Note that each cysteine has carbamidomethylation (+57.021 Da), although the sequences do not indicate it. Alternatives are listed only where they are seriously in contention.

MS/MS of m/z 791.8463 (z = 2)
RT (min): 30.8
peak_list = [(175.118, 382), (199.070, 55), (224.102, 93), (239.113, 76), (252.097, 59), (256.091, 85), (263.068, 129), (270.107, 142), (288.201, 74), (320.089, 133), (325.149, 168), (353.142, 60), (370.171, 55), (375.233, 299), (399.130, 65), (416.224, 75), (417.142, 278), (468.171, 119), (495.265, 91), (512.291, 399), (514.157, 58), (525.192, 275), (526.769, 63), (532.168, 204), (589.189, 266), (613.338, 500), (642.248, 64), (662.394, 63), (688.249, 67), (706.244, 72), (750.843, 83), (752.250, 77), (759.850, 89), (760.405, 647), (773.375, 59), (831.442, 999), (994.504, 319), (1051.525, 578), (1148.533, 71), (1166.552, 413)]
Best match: (-17.03)-QSAM(+15.99)DGYAFTHSIR
Confidence: secure
Mods: cyclisation to pyroglutamate on the N-terminus and oxidation on M4 | Calculated mass: 1581.6882 Da | Precursor error: -6.4 ppm | Explained intensity: 90% | Protein match: Molybdopterin molybdenumtransferase (Fjoh_4644, A5FAX6) | Position in protein: 48-61 | Neutral mass: 1581.678 Da | Residues the ladder does not order: Q1-S2
Matched peaks:
831.442 y7
760.405 y6
1051.525 y9
613.338 y5
1166.552 y10
512.291 y4
175.118 y1
994.504 y8
375.233 y3
417.142 b4
525.192 b6-CH4SO
589.189 b6
532.168 b5
270.107 b3
320.089 internal M(+15.99)DG
263.068 internal M(+15.99)D
468.171 b5-CH4SO
495.265 y4-NH3
759.850 precursor-CH4SO++
752.250 b7
239.113 internal TH
416.224 y7++
288.201 y2
1148.533 y10-H2O
688.249 b7-CH4SO
399.130 b4-H2O
353.142 b4-CH4SO
252.097 b3-H2O
514.157 b5-H2O
199.070 b2

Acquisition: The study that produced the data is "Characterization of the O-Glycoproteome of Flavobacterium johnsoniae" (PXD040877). The sample was taken from Flavobacterium johnsoniae UW101. Recorded for this sample: strain: UW101; material: soluble fraction; extract: SDS-PAGE gel bands, trypsin digest. The sample was digested using trypsin. The spectra were recorded on Orbitrap Fusion Lumos.